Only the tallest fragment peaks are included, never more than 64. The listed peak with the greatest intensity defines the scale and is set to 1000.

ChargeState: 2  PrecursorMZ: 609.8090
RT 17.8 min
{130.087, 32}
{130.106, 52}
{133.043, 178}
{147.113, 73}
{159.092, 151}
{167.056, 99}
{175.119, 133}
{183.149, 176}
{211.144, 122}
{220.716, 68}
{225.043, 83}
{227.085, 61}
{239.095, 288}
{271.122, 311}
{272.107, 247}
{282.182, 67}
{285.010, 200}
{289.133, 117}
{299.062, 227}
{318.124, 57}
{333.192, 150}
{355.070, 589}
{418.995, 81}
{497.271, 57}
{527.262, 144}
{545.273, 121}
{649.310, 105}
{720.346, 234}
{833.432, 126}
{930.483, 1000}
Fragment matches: 175.119 [y1], 649.310 [y5], 720.346 [y6], 833.432 [y7], 930.483 [y8], 289.133 [b2], 318.124 [y2-17], 271.122 [b2-18], 272.107 [b2-17], 133.043 [a1], 183.149 [PL-28 internal], 211.144 [PL internal], 282.182 [PLA internal], 497.271 [PLASQ internal]
Suggested sequence: C[Carbamidomethyl]KPLASQVC[Carbamidomethyl]R - 99%
Formula: C49H87N17O15S2; Intensity explained: 55%; Backbone bonds with an ion: 5 of 9; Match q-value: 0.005; Source protein: Coagulation factor XII (F12, F7DGR1); Protein positions: 170-179; Observed mass: 1217.603 Da; Peptide ends: one end was not made by the enzyme

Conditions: The sample comes from Equus caballus. Conditions of this sample: material: synovial fluid; health: osteochondrosis; extract: ProteoMiner low-abundance protein enrichment, on-bead tryptic digest. The enzyme used for digestion was trypsin. Acquisition was done on Q Exactive.